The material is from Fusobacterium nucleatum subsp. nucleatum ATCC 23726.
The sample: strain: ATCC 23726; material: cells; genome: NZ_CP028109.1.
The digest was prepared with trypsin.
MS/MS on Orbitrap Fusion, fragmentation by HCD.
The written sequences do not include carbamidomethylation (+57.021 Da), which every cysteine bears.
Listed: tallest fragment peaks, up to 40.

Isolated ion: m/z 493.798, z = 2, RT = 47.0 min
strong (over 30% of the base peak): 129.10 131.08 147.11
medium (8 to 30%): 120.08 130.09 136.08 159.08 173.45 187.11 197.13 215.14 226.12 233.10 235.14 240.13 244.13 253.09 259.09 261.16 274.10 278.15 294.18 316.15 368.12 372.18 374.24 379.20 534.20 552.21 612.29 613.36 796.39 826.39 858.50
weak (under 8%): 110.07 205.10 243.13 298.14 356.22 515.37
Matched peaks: 147.11 is y(1), 261.16 is y(2), 374.24 is y(3), 858.50 is y(7), 613.36 is b(5), 129.10 is y(1)-H2O, 130.09 is y(1)-NH3, 244.13 is y(2)-NH3, 240.13 is b(2)-H2O, 356.22 is internal ELL, 372.18 is internal EEL
Possible peptides:
- KEELLLNK, 50%
- KELEIINK, 45%
Different peptides fit this precursor.
Neutral mass: 985.581 Da